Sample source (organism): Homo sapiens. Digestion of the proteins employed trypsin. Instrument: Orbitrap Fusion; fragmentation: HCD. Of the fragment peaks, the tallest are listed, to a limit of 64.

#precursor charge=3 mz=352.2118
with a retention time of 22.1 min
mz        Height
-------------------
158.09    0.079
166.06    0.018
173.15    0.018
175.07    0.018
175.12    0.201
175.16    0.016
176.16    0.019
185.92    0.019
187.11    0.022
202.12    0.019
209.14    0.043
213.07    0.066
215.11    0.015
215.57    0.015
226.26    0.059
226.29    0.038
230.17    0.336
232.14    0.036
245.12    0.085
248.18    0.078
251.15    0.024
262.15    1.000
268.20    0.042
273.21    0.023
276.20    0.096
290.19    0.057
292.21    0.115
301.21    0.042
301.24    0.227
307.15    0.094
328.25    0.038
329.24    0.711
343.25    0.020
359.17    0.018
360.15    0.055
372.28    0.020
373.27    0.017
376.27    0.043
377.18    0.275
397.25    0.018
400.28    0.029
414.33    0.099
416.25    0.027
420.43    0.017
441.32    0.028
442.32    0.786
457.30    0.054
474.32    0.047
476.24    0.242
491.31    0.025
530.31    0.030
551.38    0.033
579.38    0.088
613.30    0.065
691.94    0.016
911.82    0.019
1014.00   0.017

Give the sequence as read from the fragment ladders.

Precursor (3+) at m/z 352.2118: neutral mass 1053.614 Da.

The y-ion series, read from the C-terminus, with a start of 19.018 (water plus a proton):
y1 175.12: +156.10 = R
y2 262.15: +87.03 = S
y3 377.18: +115.03 = D
y4 476.24: +99.06 = V
y5 613.30: +137.06 = H
From the final y ion to the whole peptide (MH+): 441.32 = a gap that may be L/I + V, after taking off the terminal +229.16 (this step gives no order)

With a proton (1.007) as the starting point, the b ladder from the N-terminus reads:
b1 329.24: +328.23 = V with the terminal +229.16
b2 442.32: +113.08 = L/I
b3 579.38: +137.06 = H

The matched peptide is [+229.1629]-VLHVDSR, calculated mass 1053.613 Da. These steps cannot tell L from I.

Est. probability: 0.99
Annotated peaks:
158.09,y1-NH3
175.12,y1
230.17,cleaved tag
245.12,y2-NH3
251.15,internal LH
262.15,y2
290.19,b3^2
301.24,a1
307.15,y5^2
329.24,b1
359.17,y3-H2O
360.15,y3-NH3
377.18,y3
414.33,a2
442.32,b2
476.24,y4
551.38,a3
579.38,b3
613.30,y5